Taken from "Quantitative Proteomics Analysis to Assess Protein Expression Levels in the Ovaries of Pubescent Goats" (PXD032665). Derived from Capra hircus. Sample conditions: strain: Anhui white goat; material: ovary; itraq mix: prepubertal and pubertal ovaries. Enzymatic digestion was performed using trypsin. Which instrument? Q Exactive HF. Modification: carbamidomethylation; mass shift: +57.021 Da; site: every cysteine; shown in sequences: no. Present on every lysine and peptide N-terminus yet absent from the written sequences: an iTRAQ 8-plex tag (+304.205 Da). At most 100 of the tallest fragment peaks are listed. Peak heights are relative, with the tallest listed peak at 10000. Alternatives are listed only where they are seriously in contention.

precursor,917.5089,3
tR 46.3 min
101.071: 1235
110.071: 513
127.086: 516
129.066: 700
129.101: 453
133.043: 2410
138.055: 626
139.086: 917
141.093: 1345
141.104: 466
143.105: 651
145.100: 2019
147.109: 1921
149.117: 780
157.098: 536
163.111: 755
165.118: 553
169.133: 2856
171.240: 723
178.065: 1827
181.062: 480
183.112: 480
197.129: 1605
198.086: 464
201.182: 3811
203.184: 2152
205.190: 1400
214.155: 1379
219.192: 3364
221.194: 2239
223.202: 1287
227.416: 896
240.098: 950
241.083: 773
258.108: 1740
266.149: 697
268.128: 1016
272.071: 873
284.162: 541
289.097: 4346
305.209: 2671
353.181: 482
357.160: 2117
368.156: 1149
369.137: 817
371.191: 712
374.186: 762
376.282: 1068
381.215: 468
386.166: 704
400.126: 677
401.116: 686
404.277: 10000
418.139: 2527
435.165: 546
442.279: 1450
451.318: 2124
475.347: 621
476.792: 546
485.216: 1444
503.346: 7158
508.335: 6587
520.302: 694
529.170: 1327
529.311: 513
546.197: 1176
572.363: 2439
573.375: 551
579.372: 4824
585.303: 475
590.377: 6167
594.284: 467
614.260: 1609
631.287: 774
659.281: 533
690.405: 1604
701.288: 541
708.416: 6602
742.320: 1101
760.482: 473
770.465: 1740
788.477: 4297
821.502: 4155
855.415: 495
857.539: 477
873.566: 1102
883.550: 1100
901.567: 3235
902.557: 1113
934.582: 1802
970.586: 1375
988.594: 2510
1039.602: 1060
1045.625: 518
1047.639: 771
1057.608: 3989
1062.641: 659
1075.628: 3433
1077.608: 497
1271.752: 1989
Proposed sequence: VVSPTISSPVCQEQLIEAGK, probability 99%
Mods: only the fixed ones; Molecular formula: C106[13C]14H204N30[15N]2O38S; Mass error: -3.5 ppm; Explained intensity: 69%
Interpreted peaks: imm(Q) = 101.07, int(AG) = 129.07, imm(C(cam)) = 133.04, int(PV-CO) = 169.13, int(PV) = 197.13, int(QE-H2O) = 240.10, int(QE) = 258.11, int(VSP-H2O) = 266.15, int(VSP) = 284.16, int(CQ) = 289.10, tag ion = 305.21, int(EQL-H2O) = 353.18, int(PVC) = 357.16, int(QEQ-H2O) = 368.16, int(EQL) = 371.19, a1 = 376.28, int(QEQ) = 386.17, int(CQE-H2O) = 400.13, b1 = 404.28, int(CQE) = 418.14, y1 = 451.32, a2 = 475.35, int(PVCQ) = 485.22, b2 = 503.35, y2 = 508.34, int(CQEQ) = 546.20, b3-H2O = 572.36, y3 = 579.37, b3 = 590.38, int(PVCQE) = 614.26, y4-H2O = 690.41, y4 = 708.42, int(PVCQEQ) = 742.32, a5 = 760.48, b5-H2O = 770.47, b5 = 788.48, y5 = 821.50, a6 = 873.57, b6-H2O = 883.55, b6 = 901.57, y6 = 934.58, b7-H2O = 970.59, b7 = 988.59, y7-NH3 = 1045.63, b8-H2O = 1057.61, y7 = 1062.64, b8 = 1075.63, b10 = 1271.75